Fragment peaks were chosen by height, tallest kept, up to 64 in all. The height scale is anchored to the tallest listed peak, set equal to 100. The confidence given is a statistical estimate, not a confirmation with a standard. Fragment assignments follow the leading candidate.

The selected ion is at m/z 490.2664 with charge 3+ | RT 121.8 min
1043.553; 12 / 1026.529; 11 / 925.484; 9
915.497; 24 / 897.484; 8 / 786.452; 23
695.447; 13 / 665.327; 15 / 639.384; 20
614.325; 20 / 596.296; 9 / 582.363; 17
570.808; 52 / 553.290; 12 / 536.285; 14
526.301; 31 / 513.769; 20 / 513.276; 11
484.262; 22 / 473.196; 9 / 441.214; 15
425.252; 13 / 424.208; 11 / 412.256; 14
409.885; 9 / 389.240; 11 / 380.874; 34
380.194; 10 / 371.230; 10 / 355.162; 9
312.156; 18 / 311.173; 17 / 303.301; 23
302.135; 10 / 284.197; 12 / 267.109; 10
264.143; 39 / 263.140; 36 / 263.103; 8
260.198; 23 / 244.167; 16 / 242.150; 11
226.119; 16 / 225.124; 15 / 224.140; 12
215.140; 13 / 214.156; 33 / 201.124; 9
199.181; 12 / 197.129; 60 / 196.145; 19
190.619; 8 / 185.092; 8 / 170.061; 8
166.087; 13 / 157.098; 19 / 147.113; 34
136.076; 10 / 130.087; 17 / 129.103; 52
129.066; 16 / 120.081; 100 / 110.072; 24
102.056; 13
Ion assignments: imm E at 102.056, imm H at 110.072, imm F at 120.081, y1-H2O at 129.103, y1-NH3 at 130.087, y1 at 147.113, int SP-CO at 157.098, int SP at 185.092, int IS at 201.124, a2 at 214.156, b2-H2O at 224.140, b2-NH3 at 225.124, int PQ at 226.119, b2 at 242.150, y2 at 260.198, int HE at 267.109, b3-H2O at 311.173, b3-NH3 at 312.156, int PQE at 355.162, y3-H2O at 371.230, int LHE at 380.194, y9+++ at 380.874, y3 at 389.240, y10+++ at 409.885, precursor-H2O+++ at 484.262, y8-H2O++ at 513.276, y8-NH3++ at 513.769, y4 at 526.301, b5-H2O at 536.285, y9++ at 570.808, b10-H2O++ at 596.296, y10++ at 614.325, y5 at 639.384, b6-H2O at 665.327, y6 at 786.452, y7-H2O at 897.484, y7 at 915.497, b8-H2O at 925.484, y8-NH3 at 1026.529, y8 at 1043.553
Match: QISPQEFLHELK
Confidence in the match: 0.99
Modifications: none; Molecular formula: C67H105N17O20; Error: +3.5 ppm; Matched intensity: 67%; Precursor neutral mass: 1467.777 Da
Likely co-fragmented peptide: LGLLGLPAPK [z=2] - y2 at 244.167, b3 at 284.197, y4 at 412.256, y6 at 582.363, y7 at 695.447

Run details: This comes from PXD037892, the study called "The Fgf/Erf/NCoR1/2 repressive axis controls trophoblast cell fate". Species: Mus musculus. Sample details: strain: TSGFP trophoblast stem cell line; material: trophoblast stem cells; genotype: Tbl1x-3xFlag overexpression; treatment: PD0325901; dose: 3 µM; extract: anti-FLAG co-immunoprecipitation of nuclear extract, on-bead digest; method: Q Exactive HF. Proteins were subjected to digestion with trypsin. Frag. method: HCD.